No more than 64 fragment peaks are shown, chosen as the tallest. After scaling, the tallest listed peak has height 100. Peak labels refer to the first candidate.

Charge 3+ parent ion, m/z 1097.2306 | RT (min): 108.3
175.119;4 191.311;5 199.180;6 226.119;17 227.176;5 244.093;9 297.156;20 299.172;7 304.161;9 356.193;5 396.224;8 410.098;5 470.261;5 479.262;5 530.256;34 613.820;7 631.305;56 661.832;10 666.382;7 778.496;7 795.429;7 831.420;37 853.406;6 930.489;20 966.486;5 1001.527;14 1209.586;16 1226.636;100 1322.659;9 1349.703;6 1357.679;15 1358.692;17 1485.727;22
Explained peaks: 175.119 is y1, 304.161 is y2, 530.256 is y4, 631.305 is y5, 831.420 is y7, 930.489 is y8, 1001.527 is y9, 1226.636 is y11, 613.820 is y11^2+, 1357.679 is y12, 1485.727 is y14, 227.176 is b2, 470.261 is b4, 666.382 is b6, 795.429 is b7, 1322.659 is b13, 199.180 is a2, 226.119 is internal PQ, 244.093 is internal NE, 297.156 is internal PQA, 299.172 is internal LGQ, 396.224 is internal PQAV, 1358.692 is y12 isotope
Likeliest peptide: LINEPVEGGEGNILGQLAGAMPQAVTVTPEER (confidence 0.99)
Mods: none | Elemental formula: C141H233N39O49S | Calculated monoisotopic mass: 3288.6660 Da | Precursor mass error: +1.2 ppm | Measured neutral mass: 3288.670 Da | Order not fixed by the main ion series: N3-E4, P5-V6, G8-I13, L14-A18, G19-A20, P22-Q23, T26-V27, P29-E30

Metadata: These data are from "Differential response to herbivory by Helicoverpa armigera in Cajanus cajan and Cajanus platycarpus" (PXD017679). This one is from Cajanus cajan. Conditions of this sample: material: leaf. Proteins were digested with trypsin. MS/MS acquired on Q Exactive HF.